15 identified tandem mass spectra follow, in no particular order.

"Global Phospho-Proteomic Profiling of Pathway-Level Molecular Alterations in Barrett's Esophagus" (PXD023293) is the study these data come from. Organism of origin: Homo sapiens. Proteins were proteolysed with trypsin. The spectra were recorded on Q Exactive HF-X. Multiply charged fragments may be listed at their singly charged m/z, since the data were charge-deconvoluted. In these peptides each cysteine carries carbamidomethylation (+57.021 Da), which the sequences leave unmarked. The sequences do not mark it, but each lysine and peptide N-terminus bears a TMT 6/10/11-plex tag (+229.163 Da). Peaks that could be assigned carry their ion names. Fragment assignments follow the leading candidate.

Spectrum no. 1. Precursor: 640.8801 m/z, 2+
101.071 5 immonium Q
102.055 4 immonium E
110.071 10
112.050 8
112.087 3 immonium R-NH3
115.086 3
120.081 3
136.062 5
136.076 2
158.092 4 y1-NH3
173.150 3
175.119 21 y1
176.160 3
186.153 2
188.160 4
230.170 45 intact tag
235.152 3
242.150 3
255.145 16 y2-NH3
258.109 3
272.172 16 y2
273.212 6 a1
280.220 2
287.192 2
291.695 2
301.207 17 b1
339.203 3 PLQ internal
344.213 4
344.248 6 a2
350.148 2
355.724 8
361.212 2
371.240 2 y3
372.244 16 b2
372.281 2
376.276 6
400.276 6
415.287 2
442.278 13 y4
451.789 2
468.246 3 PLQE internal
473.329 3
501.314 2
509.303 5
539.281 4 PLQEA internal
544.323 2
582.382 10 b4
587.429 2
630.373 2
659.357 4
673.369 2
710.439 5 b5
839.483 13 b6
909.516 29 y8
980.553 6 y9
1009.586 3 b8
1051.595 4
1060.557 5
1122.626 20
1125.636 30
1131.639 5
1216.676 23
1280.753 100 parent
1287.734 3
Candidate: AAPLQEAVPR
Reliability: 99%
PTMs: only the fixed ones
Protein's organism: Homo sapiens
Neutral mass: 1279.746 Da

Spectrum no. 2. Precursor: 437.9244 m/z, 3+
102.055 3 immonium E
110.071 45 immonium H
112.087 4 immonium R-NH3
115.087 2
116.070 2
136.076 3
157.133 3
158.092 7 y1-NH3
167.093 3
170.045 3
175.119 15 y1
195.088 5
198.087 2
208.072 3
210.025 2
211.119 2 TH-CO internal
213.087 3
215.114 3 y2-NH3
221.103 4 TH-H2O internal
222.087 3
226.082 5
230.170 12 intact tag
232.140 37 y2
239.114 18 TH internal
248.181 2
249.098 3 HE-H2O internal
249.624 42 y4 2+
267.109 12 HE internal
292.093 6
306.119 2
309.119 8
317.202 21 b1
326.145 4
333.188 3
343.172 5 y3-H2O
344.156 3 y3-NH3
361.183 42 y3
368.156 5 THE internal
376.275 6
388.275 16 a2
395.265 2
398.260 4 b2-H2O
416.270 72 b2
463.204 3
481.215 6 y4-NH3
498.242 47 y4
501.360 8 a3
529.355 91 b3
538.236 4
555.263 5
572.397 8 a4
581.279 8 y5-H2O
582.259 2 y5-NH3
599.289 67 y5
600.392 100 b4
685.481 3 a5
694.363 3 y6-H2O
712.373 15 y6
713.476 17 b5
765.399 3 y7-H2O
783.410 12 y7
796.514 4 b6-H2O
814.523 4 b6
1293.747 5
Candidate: SVLALTHEGR
Reliability: 99%
PTMs: only the fixed ones
Protein's organism: Homo sapiens
Neutral mass: 1310.751 Da

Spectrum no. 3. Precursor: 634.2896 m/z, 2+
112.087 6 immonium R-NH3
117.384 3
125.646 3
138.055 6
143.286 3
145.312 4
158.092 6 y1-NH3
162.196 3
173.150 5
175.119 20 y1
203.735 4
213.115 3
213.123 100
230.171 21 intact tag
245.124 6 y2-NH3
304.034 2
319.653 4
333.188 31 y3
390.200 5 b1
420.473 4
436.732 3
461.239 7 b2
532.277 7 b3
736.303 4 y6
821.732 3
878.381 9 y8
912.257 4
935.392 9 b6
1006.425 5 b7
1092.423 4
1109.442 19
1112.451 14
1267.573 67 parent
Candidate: CAACQDASR
Reliability: 99%
PTMs: only the fixed ones
Protein's organism: Homo sapiens
Neutral mass: 1266.565 Da

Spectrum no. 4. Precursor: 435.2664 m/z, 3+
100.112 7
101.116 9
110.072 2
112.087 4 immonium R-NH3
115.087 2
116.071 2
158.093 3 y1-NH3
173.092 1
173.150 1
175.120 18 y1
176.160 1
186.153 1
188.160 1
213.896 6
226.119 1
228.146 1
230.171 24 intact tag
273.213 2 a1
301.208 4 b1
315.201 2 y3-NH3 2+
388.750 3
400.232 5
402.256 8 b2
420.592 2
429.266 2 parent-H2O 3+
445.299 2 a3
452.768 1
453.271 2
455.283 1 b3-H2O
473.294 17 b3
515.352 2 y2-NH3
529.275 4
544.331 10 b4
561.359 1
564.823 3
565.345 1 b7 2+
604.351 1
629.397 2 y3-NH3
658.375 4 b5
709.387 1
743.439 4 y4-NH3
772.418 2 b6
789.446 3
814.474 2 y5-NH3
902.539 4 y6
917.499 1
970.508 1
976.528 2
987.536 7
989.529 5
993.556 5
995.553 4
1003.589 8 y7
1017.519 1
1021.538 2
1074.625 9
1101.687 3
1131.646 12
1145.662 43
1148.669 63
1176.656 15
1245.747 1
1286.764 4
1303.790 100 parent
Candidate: ATAANNKR
Reliability: 99%
PTMs: only the fixed ones
Protein's organism: Homo sapiens
Neutral mass: 1302.777 Da

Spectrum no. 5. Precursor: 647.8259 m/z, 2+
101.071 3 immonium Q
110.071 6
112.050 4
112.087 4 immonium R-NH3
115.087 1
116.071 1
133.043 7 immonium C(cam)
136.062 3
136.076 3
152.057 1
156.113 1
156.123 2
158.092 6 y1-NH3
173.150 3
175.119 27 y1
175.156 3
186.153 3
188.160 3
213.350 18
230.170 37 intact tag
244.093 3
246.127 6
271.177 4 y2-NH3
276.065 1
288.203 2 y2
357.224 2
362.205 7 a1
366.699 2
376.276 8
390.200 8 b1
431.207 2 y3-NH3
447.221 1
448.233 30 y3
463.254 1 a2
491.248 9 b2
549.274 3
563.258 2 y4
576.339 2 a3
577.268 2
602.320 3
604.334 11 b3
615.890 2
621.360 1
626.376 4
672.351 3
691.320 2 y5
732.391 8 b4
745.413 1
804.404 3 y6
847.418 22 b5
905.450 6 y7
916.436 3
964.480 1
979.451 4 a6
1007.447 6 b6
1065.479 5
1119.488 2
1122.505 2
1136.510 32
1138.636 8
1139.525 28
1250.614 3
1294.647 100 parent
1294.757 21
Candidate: CTLQDCLR
Reliability: 99%
PTMs: only the fixed ones
Protein's organism: Homo sapiens
Neutral mass: 1293.637 Da

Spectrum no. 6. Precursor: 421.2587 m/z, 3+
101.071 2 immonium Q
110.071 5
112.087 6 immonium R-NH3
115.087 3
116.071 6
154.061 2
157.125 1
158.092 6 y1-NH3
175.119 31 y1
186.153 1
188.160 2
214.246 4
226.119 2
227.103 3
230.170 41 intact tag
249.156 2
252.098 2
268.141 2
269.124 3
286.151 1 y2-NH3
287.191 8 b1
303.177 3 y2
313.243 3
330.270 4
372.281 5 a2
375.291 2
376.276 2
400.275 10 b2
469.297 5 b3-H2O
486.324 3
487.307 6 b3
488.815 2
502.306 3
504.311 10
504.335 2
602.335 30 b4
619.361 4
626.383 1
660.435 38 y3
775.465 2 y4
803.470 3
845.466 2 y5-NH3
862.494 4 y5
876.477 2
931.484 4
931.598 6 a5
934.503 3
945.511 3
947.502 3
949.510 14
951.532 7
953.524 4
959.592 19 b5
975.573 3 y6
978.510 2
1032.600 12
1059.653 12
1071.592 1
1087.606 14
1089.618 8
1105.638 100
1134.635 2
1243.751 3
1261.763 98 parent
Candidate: GLSDKQR
Reliability: 99%
PTMs: only the fixed ones
Protein's organism: Homo sapiens
Neutral mass: 1260.754 Da

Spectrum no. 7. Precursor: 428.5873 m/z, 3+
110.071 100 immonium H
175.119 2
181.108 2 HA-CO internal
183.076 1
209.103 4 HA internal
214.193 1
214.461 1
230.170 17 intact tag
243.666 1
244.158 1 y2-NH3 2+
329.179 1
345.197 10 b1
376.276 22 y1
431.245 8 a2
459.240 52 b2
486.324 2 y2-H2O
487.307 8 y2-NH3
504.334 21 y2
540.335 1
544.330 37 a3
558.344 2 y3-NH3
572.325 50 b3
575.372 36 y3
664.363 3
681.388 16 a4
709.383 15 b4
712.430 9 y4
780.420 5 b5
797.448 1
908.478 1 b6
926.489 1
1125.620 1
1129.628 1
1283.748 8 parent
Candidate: DNLHAQK
Reliability: 99%
PTMs: only the fixed ones
Protein's organism: Homo sapiens
Neutral mass: 1282.740 Da

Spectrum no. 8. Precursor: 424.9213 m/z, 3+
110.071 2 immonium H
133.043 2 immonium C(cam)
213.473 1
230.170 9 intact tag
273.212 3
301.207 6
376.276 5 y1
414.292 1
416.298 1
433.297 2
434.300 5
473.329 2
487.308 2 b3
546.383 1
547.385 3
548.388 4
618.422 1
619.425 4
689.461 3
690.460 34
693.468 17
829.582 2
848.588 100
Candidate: VGTLCHK
Reliability: 90%
PTMs: only the fixed ones
Neutral mass: 1271.742 Da

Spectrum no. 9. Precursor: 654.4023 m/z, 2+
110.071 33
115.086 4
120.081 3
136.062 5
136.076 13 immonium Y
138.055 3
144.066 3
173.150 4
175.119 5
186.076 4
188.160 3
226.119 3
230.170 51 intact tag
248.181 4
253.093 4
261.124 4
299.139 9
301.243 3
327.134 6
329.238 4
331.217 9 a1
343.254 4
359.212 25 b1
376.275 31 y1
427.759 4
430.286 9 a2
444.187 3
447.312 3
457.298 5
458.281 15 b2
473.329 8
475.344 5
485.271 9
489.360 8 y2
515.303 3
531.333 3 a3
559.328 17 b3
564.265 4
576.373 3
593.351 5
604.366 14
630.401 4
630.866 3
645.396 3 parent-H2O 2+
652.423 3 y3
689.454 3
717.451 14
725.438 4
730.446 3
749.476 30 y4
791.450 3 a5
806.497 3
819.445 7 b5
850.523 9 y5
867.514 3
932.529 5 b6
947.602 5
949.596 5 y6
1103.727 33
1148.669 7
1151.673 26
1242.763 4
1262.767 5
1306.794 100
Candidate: EVTPYIK
Reliability: 99%
PTMs: only the fixed ones
Protein's organism: Homo sapiens
Neutral mass: 1306.790 Da

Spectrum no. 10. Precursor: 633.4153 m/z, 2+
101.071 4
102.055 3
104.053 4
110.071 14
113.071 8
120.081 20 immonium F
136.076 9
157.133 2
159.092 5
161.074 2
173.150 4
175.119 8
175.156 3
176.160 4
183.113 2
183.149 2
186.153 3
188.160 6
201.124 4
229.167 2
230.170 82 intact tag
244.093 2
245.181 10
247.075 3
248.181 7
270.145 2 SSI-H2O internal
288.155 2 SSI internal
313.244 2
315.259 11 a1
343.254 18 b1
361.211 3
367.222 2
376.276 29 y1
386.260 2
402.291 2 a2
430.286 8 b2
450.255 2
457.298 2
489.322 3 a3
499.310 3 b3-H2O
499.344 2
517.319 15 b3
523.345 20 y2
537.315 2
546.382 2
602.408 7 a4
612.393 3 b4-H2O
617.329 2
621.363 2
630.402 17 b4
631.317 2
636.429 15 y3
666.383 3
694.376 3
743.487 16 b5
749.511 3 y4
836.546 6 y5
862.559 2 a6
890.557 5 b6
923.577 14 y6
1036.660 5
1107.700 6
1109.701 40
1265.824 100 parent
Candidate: LSSILFK
Reliability: 99%
PTMs: only the fixed ones
Protein's organism: Homo sapiens
Neutral mass: 1264.816 Da

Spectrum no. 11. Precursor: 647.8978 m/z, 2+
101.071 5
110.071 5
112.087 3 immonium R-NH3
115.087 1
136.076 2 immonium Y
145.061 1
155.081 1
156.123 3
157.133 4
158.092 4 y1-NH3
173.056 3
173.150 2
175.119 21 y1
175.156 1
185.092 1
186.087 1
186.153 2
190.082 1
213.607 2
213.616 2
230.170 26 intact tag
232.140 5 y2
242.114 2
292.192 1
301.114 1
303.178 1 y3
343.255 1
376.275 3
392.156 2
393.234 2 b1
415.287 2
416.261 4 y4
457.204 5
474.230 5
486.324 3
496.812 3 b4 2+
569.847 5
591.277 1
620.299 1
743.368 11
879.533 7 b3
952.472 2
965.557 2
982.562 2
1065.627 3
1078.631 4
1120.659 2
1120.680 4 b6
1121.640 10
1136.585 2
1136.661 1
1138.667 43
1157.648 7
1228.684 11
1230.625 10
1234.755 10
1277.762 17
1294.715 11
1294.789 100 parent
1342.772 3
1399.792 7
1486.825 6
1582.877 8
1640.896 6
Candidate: YEKLAGR
Reliability: 90%
PTMs: only the fixed ones
Protein's organism: Homo sapiens
Neutral mass: 1293.781 Da

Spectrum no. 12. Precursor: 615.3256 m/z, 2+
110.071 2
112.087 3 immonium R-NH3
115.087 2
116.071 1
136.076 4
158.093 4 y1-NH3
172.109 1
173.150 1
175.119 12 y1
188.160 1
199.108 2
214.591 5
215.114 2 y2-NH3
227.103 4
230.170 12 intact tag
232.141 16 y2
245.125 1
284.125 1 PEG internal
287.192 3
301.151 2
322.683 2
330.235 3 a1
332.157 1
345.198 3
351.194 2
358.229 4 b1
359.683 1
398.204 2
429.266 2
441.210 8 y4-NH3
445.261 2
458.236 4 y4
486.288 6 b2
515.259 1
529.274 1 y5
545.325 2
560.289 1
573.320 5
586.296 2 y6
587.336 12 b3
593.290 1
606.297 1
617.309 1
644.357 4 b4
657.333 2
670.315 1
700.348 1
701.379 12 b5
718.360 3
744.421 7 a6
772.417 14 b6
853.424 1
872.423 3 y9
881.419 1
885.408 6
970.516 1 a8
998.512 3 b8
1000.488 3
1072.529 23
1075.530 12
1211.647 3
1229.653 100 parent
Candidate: QQTGGAPEGR
Reliability: 99%
PTMs: only the fixed ones
Protein's organism: Homo sapiens
Neutral mass: 1228.637 Da

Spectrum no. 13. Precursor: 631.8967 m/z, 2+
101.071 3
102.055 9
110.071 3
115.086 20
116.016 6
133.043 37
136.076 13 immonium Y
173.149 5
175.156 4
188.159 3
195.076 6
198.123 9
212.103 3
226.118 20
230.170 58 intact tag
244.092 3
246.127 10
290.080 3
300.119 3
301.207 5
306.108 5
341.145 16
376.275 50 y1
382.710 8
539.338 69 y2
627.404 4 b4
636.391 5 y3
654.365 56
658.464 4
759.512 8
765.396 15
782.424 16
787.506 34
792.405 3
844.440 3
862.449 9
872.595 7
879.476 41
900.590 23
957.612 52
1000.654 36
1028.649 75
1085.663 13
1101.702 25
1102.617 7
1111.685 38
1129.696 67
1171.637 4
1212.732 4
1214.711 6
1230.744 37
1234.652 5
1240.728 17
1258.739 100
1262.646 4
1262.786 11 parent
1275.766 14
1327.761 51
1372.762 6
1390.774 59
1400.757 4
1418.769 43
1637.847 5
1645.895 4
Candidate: GILNPYK
Reliability: 90%
PTMs: only the fixed ones
Protein's organism: Homo sapiens
Neutral mass: 1261.779 Da

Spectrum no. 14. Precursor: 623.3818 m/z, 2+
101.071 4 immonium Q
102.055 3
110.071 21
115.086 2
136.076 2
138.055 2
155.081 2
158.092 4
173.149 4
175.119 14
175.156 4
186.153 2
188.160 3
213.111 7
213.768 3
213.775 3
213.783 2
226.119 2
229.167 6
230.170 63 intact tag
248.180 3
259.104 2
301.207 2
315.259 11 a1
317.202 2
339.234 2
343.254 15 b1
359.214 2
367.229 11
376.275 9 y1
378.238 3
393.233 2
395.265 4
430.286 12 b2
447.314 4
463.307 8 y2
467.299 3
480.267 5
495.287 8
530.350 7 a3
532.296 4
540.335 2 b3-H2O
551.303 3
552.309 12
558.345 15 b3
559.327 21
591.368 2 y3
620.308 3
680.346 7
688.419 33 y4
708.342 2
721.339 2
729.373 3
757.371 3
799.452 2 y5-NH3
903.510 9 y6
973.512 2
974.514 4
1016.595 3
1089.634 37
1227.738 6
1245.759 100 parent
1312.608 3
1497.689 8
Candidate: LSQPQSK
Reliability: 99%
PTMs: only the fixed ones
Protein's organism: Homo sapiens
Neutral mass: 1244.749 Da

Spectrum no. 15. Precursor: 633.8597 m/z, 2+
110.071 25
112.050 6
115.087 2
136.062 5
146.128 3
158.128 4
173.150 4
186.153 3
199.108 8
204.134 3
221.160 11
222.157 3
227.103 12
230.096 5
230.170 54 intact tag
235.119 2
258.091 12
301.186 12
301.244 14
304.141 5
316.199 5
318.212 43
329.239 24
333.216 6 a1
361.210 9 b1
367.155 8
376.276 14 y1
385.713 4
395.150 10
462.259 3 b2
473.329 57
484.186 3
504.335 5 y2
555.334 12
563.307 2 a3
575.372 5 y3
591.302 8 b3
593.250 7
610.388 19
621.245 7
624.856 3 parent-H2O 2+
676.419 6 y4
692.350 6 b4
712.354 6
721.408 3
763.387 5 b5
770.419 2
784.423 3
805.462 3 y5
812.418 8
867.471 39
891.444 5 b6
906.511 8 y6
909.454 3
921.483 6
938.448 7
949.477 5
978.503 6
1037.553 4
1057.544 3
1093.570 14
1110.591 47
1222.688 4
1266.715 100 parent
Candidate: MTETAQK
Reliability: 90%
PTMs: only the fixed ones
Protein's organism: Homo sapiens
Neutral mass: 1265.705 Da